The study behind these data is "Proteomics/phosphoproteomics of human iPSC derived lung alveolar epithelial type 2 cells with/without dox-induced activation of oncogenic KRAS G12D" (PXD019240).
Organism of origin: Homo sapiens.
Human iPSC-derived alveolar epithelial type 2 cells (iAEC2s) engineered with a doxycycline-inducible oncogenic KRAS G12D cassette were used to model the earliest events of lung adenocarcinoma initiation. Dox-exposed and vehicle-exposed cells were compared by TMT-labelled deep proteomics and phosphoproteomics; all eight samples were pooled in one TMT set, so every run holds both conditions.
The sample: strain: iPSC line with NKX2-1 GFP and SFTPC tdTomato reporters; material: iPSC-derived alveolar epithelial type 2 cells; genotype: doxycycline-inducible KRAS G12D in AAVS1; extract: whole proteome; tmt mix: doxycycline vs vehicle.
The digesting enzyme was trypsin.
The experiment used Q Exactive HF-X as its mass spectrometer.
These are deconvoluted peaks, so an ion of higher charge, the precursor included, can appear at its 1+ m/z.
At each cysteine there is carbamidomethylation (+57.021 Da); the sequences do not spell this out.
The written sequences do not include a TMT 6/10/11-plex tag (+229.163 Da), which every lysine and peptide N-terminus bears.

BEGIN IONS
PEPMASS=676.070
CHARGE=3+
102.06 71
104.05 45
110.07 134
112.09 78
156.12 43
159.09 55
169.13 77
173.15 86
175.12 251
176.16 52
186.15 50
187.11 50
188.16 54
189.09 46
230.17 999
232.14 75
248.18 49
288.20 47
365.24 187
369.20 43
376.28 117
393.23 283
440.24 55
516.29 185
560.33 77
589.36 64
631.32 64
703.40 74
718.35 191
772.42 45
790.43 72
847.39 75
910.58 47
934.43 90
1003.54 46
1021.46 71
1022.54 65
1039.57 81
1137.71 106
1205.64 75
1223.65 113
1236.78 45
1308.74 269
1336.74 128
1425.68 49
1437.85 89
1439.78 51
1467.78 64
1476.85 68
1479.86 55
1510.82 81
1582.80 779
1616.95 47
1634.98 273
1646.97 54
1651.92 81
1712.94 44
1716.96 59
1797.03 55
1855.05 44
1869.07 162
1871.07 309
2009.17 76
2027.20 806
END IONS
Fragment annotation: Imm-H at 110.07; Imm-R-NH3 at 112.09; y1 at 175.12; cleaved tag at 230.17; y2 at 232.14; a1 at 365.24; y3 at 369.20; b1 at 393.23; y4 at 440.24; b3 at 589.36; b4 at 703.40; b5-H2O at 772.42; b5 at 790.43; y6 at 910.58; b7 at 1003.54; y8 at 1137.71; y9 at 1236.78; y11 at 1437.85; y13-NH3 at 1616.95
Call: YPVNSVNILKAHGR, very strong, 99%
PTMs: only the fixed ones
Elemental formula: C86[13C]8H154N24[15N]2O23
Calculated monoisotopic mass: 2025.1889 Da
Bond coverage: 11 of 13
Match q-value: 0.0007
Protein: T-complex protein 1 subunit alpha (TCP1, P17987)
Location: 190-203
Species: Homo sapiens